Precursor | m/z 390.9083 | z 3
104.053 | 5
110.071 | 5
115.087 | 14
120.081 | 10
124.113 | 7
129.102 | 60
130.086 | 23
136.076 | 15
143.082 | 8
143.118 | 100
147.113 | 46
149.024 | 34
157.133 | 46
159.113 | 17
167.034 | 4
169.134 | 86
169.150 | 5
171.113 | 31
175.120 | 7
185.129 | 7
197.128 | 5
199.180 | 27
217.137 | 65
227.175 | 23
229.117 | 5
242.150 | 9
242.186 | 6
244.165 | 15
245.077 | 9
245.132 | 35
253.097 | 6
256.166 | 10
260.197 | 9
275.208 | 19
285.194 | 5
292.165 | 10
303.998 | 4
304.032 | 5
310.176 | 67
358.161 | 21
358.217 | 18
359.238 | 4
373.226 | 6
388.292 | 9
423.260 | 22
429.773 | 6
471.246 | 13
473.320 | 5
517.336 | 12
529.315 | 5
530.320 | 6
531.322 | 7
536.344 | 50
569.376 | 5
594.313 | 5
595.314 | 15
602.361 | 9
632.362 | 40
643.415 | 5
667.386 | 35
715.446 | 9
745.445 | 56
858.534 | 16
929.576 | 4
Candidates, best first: {"AVAAIIDELKK": "near certain"}
Calculated mass: 1169.7020 Da | Explained intensity: 39% | Bonds covered: 9 of 10 | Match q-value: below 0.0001 | Protein: Chaperonin GroEL (groEL, A0AAI8QI73) | Residues: 122-132 | Protein's organism: Helicobacter cinaedi
Fragment matches:
* 129.102 = y1-H2O
* 130.086 = y1-NH3
* 143.118 = a2
* 147.113 = y1
* 171.113 = b2
* 242.150 = b3
* 256.166 = AAI internal
* 275.208 = y2
* 358.161 = IDE internal
* 373.226 = y6++
* 388.292 = y3
* 429.773 = y7++
* 471.246 = IIDE internal
* 517.336 = y4
* 632.362 = y5
* 745.445 = y6
* 858.534 = y7
* 929.576 = y8

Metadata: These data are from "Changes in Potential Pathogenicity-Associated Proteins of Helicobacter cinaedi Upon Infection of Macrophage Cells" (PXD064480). The sample derives from Helicobacter cinaedi CCUG 18818 = ATCC BAA-847. Conditions of this sample: strain: ATCC BAA-847. Digestion: trypsin. The mass spectrometer was Q Exactive HF.